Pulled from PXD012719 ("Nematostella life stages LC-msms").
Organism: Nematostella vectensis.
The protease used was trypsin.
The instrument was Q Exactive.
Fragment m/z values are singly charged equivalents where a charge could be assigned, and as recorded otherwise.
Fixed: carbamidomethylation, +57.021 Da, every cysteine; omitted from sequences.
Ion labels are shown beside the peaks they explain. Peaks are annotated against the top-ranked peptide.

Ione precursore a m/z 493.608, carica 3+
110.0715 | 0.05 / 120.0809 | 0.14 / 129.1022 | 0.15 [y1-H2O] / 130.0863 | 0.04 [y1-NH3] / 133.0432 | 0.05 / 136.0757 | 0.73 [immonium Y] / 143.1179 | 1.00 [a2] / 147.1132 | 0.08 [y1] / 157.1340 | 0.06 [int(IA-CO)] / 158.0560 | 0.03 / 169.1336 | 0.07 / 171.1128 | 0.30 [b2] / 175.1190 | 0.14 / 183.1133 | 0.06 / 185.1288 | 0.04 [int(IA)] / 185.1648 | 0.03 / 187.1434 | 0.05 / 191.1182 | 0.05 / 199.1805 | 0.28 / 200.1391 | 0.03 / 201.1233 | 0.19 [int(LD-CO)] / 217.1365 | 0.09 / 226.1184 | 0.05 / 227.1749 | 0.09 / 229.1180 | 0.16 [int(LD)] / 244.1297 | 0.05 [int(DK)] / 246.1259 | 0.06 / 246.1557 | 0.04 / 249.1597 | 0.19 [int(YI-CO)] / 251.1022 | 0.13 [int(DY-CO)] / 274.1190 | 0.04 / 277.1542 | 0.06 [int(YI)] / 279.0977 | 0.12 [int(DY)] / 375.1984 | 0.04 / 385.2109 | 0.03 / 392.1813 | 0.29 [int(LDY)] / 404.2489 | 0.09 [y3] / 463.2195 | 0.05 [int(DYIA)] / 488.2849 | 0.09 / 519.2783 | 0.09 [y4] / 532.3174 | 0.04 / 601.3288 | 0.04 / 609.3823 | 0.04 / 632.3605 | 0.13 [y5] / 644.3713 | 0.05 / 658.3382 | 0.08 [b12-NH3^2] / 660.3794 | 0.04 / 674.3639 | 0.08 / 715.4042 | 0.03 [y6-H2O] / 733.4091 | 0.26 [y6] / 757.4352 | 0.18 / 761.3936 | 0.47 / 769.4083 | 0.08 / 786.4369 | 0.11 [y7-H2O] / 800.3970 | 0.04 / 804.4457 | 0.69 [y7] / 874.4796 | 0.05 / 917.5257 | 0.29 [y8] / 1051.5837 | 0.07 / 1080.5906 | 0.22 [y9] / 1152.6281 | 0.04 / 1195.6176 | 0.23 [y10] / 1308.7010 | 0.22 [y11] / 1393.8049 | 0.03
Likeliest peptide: AVLDYIATLDKEK, almost certain
Modifications: none; Molecular formula: C67H111N15O22; Theoretical neutral mass: 1477.8028 Da; Cleavages seen: 10 of 12; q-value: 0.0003; Source protein: Leucine-rich repeat-containing protein 47 (NEMVEDRAFT_v1g203816, A7RY02); Position in protein: 229-241; Precursor neutral mass: 1477.802 Da; Stretches of unproven order: A1-V2, K11-E12